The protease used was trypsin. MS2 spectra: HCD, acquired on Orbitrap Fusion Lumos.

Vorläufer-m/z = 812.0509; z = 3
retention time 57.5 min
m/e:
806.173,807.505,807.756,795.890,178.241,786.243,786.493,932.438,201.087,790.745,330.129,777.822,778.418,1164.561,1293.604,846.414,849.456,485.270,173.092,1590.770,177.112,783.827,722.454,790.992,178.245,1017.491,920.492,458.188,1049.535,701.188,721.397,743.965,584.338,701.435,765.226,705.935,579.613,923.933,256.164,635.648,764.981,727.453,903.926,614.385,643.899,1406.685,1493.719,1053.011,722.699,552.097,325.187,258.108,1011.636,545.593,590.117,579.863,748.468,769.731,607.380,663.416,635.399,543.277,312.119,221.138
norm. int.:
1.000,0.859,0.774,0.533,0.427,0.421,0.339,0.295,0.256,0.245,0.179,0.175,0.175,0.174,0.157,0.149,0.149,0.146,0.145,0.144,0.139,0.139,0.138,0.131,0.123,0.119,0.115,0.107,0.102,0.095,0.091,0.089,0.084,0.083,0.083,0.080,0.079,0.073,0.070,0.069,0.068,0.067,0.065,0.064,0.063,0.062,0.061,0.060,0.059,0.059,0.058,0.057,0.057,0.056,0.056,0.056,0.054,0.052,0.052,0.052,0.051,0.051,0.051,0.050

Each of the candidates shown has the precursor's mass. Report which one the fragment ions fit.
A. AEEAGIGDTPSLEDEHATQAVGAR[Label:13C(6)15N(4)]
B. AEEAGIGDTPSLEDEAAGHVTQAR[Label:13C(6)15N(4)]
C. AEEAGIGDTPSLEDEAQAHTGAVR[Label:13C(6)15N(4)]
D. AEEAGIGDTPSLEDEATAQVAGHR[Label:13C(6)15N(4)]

B

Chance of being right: 99%
Marked peaks: a_2 = 173.092, b_2 = 201.087, y_2 = 256.164, int(EAG) = 258.108, b_3-H2O = 312.119, b_3 = 330.129, b_5 = 458.188, y_4 = 485.270, y_5 = 584.338, y_6 = 721.397, y_7 = 778.418, y_15(2+) = 795.890, y_16(2+) = 846.414, y_8 = 849.456, y_17(2+) = 903.926, y_9 = 920.492, y_18-NH3(2+) = 923.933, y_18(2+) = 932.438, y_20(2+) = 1017.491, y_10 = 1049.535, y_21(2+) = 1053.011, y_11 = 1164.561, y_12 = 1293.604, y_13 = 1406.685, y_14 = 1493.719, y_15 = 1590.770